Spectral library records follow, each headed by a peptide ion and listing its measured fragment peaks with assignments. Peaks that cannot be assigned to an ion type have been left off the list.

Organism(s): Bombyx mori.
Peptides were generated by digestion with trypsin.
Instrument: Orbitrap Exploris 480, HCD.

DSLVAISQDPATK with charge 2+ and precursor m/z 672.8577
[143.119,3] [internal VA-28]
[147.113,12] [y1]
[157.135,4] [internal AI-28]
[169.098,3] [internal PA]
[171.115,8] [internal VA]
[175.073,5] [a2]
[185.057,5] [b2-18]
[185.130,3] [internal AI]
[185.167,6] [internal LV-28]
[201.125,5] [internal SL]
[203.067,19] [b2]
[213.161,7] [internal LV]
[230.152,3] [y2-18]
[244.092,2] [internal QD]
[248.161,10] [y2]
[270.147,14] [internal PAT]
[282.184,3] [internal SLV-18]
[284.127,3] [internal DPA]
[284.198,5] [internal LVA]
[288.157,7] [a3]
[298.142,94] [b3-18]
[300.196,3] [internal SLV]
[316.152,58] [b3]
[319.199,4] [y3]
[331.127,8] [internal SQD]
[371.230,3] [internal SLVA]
[397.212,4] [b4-18]
[398.242,6] [y4-18]
[415.221,23] [b4]
[416.253,100] [y4]
[458.265,5] [a5]
[468.249,8] [b5-18]
[486.259,18] [b5]
[531.281,14] [y5]
[642.319,4] [y6-17]
[659.343,8] [y6]
[746.374,70] [y7]
[859.457,47] [y8]
[912.489,4] [y9-18]
[913.468,3] [y9-17]
[930.496,82] [y9]
[1029.561,21] [y10]
Assignment confidence: firm

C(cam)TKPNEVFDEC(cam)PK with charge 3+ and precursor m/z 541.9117
[226.155,15] [y2-18]
[234.093,11] [a2]
[244.167,78] [y2]
[262.086,13] [b2]
[341.148,21] [internal PNE]
[365.666,9] [b6^2+]
[392.146,14] [internal FDE]
[404.197,23] [y3]
[469.243,10] [internal KPNE]
[515.233,10] [y4-18]
[533.242,39] [y4]
[648.269,48] [y5]
[702.333,9] [a6]
[712.311,10] [b6-18]
[713.302,11] [b6-17]
[730.324,47] [b6]
[795.340,100] [y6]
[829.395,10] [b7]
[894.408,9] [y7]
Assignment confidence: firm